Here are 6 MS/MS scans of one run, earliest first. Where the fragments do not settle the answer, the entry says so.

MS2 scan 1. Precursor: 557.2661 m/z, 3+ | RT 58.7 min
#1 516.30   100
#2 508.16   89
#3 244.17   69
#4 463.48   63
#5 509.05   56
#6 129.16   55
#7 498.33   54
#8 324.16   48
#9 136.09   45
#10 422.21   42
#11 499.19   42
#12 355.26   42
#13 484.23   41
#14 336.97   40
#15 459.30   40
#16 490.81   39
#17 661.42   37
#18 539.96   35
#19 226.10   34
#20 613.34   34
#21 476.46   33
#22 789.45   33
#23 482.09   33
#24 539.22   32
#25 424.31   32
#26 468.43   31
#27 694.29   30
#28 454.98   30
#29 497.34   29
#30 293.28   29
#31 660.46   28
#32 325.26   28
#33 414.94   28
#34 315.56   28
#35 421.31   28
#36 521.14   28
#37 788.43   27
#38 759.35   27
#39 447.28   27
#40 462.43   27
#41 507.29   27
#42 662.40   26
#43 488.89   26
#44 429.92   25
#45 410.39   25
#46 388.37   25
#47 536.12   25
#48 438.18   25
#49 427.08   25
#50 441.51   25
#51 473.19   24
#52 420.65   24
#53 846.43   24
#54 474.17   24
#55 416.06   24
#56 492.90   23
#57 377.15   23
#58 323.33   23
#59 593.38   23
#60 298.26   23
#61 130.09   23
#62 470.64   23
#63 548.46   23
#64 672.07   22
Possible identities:
  KQTASPLSSST(ph)EEPK, less likely, 35%
  KQTASPLSSS(ph)TEEPK, less likely, 25%
  KQTASPLS(ph)SSTEEPK, less likely, 15%
  KQTASPLSS(ph)STEEPK, less likely, 15%
These differ only in where the modification sits.
Assigned peaks (top candidate):
244.17 → y2
516.30 → b5
613.34 → b6
226.10 → y2-H2O
759.35 → y7-H3PO4
846.43 → y8-H3PO4
536.12 → b11-H3PO4^2
129.16 → b2^2 or y1-H2O

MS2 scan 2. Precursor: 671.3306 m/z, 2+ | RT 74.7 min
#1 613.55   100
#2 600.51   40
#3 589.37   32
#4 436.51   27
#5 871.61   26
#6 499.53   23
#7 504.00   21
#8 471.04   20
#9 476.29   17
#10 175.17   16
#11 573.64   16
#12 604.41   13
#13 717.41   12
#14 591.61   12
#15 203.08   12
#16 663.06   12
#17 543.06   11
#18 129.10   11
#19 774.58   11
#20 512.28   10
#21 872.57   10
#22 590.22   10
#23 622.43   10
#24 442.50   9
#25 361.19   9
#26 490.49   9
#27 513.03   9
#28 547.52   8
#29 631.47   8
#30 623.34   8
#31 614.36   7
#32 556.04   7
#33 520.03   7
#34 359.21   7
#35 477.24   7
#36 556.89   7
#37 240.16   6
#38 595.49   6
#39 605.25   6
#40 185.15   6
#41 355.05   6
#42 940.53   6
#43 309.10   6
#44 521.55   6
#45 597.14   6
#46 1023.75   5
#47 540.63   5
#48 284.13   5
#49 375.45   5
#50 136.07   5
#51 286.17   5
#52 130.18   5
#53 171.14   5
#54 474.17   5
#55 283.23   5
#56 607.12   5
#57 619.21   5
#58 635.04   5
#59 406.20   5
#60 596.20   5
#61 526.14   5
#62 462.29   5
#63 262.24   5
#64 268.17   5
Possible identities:
  DSTS(ph)PGKLTLSR, highly likely, 90%
  DST(ph)SPGKLTLSR, less likely, 5%
These differ only in where the modification sits.
PTMs: phosphorylation on S4
Elemental formula: C52H93N16O23P
Calculated mass: 1340.6337 Da
Share of listed intensity explained: 47%
Assigned peaks (top candidate):
262.24 → y2
476.29 → y4
589.37 → y5
717.41 → y6
359.21 → y6^2
774.58 → y7
871.61 → y8
436.51 → y8^2
613.55 → y11^2
203.08 → b2
471.04 → b4
940.53 → y9-H3PO4
185.15 → b2-H2O
286.17 → b3-H2O
607.12 → b6-H2O
175.17 → y1 or a2
622.43 → parent-H3PO4^2
477.24 → y4+i
590.22 → y5+i
872.57 → y8+i

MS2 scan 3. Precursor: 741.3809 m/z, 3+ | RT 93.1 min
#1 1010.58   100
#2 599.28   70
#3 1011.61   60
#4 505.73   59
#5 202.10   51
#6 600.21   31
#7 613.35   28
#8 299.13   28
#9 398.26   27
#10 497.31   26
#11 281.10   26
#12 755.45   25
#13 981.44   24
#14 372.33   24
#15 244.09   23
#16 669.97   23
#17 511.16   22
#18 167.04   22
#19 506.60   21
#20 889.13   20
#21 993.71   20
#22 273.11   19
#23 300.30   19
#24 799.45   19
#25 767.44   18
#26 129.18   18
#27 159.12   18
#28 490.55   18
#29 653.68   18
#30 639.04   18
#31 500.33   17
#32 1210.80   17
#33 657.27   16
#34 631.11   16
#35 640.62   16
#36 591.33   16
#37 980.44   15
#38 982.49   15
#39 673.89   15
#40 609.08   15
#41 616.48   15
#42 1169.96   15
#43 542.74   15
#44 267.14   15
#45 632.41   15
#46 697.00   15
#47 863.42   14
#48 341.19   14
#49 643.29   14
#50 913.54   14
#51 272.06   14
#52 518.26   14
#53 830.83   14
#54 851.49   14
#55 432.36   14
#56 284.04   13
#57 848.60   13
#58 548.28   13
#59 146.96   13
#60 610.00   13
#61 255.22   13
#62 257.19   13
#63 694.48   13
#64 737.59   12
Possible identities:
  SNASS(ph)PTSSLTVPNSVIQKPK, about even, 55%
  SNAS(ph)SPTSSLTVPNSVIQKPK, less likely, 15%
  SNASSPTSS(ph)LTVPNSVIQKPK, less likely, 15%
These differ only in where the modification sits.
Assigned peaks (top candidate):
146.96 → y1
244.09 → y2
372.33 → y3
500.33 → y4
613.35 → y5
799.45 → y7
913.54 → y8
1010.58 → y9
505.73 → y9^2
1210.80 → y11
848.60 → y16^2
202.10 → b2
273.11 → b3
694.48 → y6-H2O
548.28 → b11-H2O^2
1011.61 → y9+i

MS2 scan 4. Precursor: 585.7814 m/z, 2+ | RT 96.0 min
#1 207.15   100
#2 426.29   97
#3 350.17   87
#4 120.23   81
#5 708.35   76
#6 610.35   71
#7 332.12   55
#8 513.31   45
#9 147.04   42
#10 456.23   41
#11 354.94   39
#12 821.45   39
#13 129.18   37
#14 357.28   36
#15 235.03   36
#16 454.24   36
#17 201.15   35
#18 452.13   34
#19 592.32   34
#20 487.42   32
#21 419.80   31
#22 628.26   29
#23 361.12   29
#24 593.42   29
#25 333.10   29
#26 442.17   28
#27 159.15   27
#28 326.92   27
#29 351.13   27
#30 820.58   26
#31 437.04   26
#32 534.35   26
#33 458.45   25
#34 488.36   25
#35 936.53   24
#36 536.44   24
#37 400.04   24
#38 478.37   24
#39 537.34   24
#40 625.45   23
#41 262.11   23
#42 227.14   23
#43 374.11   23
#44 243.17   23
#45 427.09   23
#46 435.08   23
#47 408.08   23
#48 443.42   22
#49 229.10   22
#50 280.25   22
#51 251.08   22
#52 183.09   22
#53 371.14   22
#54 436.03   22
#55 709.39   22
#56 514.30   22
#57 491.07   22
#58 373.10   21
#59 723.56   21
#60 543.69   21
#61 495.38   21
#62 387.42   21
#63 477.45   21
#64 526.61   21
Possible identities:
  FSDLPSS(ph)PIK, highly likely, 95%
  FSDLPS(ph)SPIK, less likely, 5%
These differ only in where the modification sits.
PTMs: phosphorylation on S7
Elemental formula: C50H80N11O19P
Calculated mass: 1169.5370 Da
Share of listed intensity explained: 43%
Assigned peaks (top candidate):
147.04 → y1
357.28 → y3
708.35 → y6
354.94 → y6^2
821.45 → y7
936.53 → y8
235.03 → b2
350.17 → b3
129.18 → y1-H2O
243.17 → y2-NH3
426.29 → y4-H3PO4
513.31 → y5-H3PO4
610.35 → y6-H3PO4
723.56 → y7-H3PO4
419.80 → y8-H3PO4^2
332.12 → b3-H2O
207.15 → a2
351.13 → b3+i
709.39 → y6+i

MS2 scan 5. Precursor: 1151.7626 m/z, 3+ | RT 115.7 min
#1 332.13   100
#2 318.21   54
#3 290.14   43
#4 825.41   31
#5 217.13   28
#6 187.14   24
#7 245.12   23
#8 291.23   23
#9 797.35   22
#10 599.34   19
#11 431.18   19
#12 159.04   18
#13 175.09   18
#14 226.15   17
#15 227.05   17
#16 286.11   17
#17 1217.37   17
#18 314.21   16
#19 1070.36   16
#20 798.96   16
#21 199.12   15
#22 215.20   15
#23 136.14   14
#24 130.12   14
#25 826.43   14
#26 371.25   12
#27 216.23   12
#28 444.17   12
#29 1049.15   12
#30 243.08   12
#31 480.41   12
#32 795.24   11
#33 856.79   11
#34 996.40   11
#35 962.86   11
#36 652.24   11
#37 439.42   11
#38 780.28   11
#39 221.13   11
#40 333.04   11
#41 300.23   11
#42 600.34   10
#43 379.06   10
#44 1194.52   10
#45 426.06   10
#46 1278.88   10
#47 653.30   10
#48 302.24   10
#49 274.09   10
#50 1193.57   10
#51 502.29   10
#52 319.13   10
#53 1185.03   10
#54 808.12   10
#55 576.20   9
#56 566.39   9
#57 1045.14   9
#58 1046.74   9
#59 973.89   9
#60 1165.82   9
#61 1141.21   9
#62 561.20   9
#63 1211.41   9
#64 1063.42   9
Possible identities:
  MWLEQHPDGVTNEY(ph)QGPRSDDEDDEDS(ph)E, less likely, 25%
  MWLEQHPDGVT(ph)NEYQGPRSDDEDDEDS(ph)E, less likely, 25%
  MWLEQHPDGVTNEYQGPRS(ph)DDEDDEDS(ph)E, less likely, 15%
  MWLEQHPDGVT(ph)NEYQGPRS(ph)DDEDDEDSE, less likely, 10%
These differ only in where the modification sits.
Assigned peaks (top candidate):
318.21 → b2
431.18 → b3
825.41 → b6
1193.57 → b10
1211.41 → b20^2
130.12 → y1-H2O
217.13 → y2-H3PO4
332.13 → y3-H3PO4
576.20 → y5-H3PO4
300.23 → b2-H2O
290.14 → a2
1217.37 → y10-H2O or y21-H3PO4^2
159.04 → immonium W
826.43 → b6+i

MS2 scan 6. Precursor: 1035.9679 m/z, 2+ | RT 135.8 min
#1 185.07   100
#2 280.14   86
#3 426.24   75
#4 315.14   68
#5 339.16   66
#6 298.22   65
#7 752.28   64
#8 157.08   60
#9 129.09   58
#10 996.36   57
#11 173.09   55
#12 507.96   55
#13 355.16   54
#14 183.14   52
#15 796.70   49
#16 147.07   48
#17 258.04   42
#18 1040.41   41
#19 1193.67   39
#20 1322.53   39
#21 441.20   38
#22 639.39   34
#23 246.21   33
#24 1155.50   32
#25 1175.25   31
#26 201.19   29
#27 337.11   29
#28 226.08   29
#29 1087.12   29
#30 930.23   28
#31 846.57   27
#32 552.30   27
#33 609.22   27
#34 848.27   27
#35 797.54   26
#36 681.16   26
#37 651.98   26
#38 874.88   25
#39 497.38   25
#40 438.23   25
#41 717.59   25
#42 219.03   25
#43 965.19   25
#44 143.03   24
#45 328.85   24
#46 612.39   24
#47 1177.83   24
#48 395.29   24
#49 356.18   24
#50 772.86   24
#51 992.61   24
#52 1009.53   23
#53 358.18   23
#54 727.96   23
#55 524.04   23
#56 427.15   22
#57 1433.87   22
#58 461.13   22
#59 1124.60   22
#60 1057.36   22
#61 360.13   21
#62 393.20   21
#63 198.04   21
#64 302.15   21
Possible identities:
  SPLQPQES(ph)QEDLMDFVK, almost certain, 99%
PTMs: phosphorylation on S8
Elemental formula: C86H136N21O34PS
Calculated mass: 2069.9017 Da
Share of listed intensity explained: 41%
Assigned peaks:
147.07 → y1
246.21 → y2
393.20 → y3
507.96 → y4
639.39 → y5
752.28 → y6
996.36 → y8
1124.60 → y9
992.61 → y16^2
185.07 → b2
298.22 → b3
426.24 → b4
129.09 → y1-H2O
1193.67 → y10-H3PO4
1322.53 → y11-H3PO4
280.14 → b3-H2O
930.23 → b8-NH3
1057.36 → b9-H2O
157.08 → a2
427.15 → b4+i

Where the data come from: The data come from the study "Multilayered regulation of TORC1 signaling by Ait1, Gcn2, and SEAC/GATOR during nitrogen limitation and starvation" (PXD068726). The sample is from Saccharomyces cerevisiae. Cleaved with trypsin. The peptides were measured on Orbitrap Fusion Lumos. Low-resolution MS/MS; allow 0.5 m/z on fragment masses.